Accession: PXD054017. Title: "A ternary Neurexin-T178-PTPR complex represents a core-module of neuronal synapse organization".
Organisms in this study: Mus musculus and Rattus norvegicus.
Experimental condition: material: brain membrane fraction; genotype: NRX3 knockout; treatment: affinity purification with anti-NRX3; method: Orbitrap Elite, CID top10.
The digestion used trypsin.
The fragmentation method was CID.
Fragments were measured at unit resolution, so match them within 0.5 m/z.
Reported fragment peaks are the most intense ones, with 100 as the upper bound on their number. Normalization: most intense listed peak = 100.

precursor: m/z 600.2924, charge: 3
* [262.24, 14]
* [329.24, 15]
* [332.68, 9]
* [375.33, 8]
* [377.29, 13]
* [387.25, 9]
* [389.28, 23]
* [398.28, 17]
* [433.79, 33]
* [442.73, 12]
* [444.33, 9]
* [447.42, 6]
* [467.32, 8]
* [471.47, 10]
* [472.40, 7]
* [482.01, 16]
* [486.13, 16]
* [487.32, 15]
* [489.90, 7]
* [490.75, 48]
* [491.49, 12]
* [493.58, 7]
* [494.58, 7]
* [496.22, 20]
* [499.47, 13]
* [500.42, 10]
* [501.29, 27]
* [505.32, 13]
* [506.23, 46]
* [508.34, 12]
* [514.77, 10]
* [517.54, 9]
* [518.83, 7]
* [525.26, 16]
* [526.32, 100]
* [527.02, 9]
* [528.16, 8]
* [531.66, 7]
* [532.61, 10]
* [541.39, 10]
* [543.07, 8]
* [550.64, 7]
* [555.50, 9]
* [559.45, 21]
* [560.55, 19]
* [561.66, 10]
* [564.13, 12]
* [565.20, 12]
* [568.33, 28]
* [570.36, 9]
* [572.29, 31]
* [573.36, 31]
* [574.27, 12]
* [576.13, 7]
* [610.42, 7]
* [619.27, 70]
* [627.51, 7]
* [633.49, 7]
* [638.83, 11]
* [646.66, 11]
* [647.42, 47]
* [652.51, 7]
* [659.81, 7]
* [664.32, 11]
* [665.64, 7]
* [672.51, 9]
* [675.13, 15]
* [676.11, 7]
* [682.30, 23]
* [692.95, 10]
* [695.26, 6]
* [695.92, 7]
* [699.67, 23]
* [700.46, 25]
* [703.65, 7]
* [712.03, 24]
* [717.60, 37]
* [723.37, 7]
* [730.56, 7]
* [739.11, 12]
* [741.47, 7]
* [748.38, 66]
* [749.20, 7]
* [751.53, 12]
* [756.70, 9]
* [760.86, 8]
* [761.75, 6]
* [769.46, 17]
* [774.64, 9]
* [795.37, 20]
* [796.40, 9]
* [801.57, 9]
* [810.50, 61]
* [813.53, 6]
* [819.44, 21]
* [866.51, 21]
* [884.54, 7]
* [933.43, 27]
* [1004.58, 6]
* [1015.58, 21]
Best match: RHSDVSLANAELEDSR
Certainty: 99%
Theoretical neutral mass: 1797.8606 Da | Explained intensity: 43% | Bond coverage: 10 of 15 | Neutral mass: 1797.855 Da
Labelled peaks:
| m/z | ion |
|---|---|
| 262.24 | y2 |
| 377.29 | y3 |
| 398.28 | b7²⁺ |
| 433.79 | b8²⁺ |
| 467.32 | y8²⁺ |
| 490.75 | b9²⁺ |
| 496.22 | b4 |
| 506.23 | y4 |
| 526.32 | b10²⁺ |
| 559.45 | y10²⁺ |
| 619.27 | y5 |
| 647.42 | b12²⁺ |
| 652.51 | y12²⁺ |
| 664.32 | b6-H2O |
| 682.30 | b6 |
| 712.03 | b13²⁺ |
| 748.38 | y6 |
| 749.20 | y6+i |
| 769.46 | b14²⁺ |
| 795.37 | b7 |
| 796.40 | b7+i |
| 819.44 | y7 |
| 866.51 | b8 |
| 933.43 | y8 |
| 1004.58 | y9 |